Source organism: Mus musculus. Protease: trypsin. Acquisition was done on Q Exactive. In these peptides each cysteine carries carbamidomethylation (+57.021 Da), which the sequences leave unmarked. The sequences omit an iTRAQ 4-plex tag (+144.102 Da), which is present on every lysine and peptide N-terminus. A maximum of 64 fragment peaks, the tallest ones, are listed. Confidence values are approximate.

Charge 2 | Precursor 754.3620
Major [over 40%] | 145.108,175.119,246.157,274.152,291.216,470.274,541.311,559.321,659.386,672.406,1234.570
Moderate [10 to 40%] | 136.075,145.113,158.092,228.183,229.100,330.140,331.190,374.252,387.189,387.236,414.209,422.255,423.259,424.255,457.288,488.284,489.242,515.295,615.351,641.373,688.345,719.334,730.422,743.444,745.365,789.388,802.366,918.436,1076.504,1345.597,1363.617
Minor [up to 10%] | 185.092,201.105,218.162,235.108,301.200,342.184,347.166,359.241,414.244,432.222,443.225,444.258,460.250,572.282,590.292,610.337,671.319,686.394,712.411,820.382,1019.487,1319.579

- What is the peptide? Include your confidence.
  EGTGTETPMIGDR (prob. 99%)

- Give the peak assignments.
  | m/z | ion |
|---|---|
| 145.108 | whole tag |
| 158.092 | y(1)-17 |
| 175.119 | y(1) |
| 246.157 | a(1) |
| 274.152 | b(1) |
| 330.140 | y(3)-17 |
| 342.184 | internal PMI |
| 347.166 | y(3) |
| 414.209 | b(3)-18 |
| 432.222 | b(3) |
| 443.225 | y(4)-17 |
| 460.250 | y(4) |
| 489.242 | b(4) |
| 572.282 | b(5)-18 |
| 590.292 | b(5) |
| 671.319 | y(6)-17 |
| 688.345 | y(6) |
| 719.334 | b(6) |
| 745.365 | precursor-18^2 |
| 789.388 | y(7) |
| 802.366 | b(7)-18 |
| 820.382 | b(7) |
| 918.436 | y(8) |
| 1019.487 | y(9) |
| 1076.504 | y(10) |
| 1234.570 | y(12) |